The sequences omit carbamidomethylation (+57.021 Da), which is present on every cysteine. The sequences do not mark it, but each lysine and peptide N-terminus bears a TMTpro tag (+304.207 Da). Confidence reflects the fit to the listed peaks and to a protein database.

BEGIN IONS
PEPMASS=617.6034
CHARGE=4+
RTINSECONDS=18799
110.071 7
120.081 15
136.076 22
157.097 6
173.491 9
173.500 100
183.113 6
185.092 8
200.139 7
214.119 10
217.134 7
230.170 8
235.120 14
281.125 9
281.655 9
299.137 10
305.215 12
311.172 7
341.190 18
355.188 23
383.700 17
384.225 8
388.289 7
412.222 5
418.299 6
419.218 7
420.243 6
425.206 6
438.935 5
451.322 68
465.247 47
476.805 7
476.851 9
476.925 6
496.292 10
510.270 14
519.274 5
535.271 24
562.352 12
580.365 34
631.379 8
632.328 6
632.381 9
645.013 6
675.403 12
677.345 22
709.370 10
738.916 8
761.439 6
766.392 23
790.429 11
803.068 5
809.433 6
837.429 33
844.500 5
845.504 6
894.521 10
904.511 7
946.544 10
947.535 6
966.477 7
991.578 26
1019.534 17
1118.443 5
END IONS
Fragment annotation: 451.32 [y1+], 580.37 [y2+], 894.52 [y5+], 991.58 [y6+], 496.29 [y6++], 465.25 [b1+], 709.37 [b3+], 766.39 [b4+], 837.43 [b5+], 562.35 [y2-H2O+], 1019.53 [b7-H2O+], 809.43 [a5+], 281.13 [int. PSN-H2O], 299.14 [int. PSN], 412.22 [int. NLPS], 120.08 [immonium F], 305.22 [intact tag]
Assignment: CPFGALSIVNLPSNLEK (confidence 0.99)
PTMs: only the fixed ones
Monoisotopic mass: 2466.3802 Da
Precursor mass error: +1.8 ppm
Bond coverage: 8 of 16
Protein: ATP-binding cassette sub-family E member 1 (Abce1, P61222)
Protein positions: 65-81

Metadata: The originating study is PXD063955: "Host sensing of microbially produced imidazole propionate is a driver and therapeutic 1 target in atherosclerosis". Taxon: Mus musculus. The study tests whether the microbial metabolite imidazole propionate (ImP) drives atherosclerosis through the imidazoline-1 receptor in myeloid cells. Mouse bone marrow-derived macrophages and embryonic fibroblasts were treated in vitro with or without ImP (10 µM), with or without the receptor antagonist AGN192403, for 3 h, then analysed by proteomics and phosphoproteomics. For digestion, trypsin was used. The peptide ions were fragmented by HCD; the mass spectrometer was Orbitrap Fusion.